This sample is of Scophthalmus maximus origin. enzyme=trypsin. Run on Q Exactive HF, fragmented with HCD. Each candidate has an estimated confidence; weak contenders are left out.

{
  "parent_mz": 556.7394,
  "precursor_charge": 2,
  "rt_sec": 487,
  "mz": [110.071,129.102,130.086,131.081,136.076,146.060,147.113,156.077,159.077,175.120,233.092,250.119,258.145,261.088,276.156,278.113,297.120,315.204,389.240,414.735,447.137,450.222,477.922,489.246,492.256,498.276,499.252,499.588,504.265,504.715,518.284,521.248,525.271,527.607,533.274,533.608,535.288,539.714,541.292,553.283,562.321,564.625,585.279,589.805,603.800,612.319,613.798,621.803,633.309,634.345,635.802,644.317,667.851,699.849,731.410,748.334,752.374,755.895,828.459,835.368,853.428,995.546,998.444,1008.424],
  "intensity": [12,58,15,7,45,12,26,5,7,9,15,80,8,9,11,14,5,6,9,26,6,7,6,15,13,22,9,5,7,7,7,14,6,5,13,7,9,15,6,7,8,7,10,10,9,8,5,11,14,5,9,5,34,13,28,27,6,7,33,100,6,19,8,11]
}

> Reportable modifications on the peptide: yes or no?
Yes. Reportable: deamidation on N5.

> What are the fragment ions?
{"147.113": "y1 +K", "276.156": "y2 +E", "389.240": "y3 +L", "518.284": "y4 +E", "633.309": "y5 +N(deam)", "748.334": "y6 +D", "835.368": "y7 +S", "278.113": "b2 +NY", "129.102": "y1-H2O", "130.086": "y1-NH3", "258.145": "y2-H2O", "261.088": "b2-NH3", "250.119": "a2", "447.137": "internal SDN(deam)E", "136.076": "Imm-Y"}

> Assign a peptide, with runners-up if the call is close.
NYSDN(deam)ELEK, confident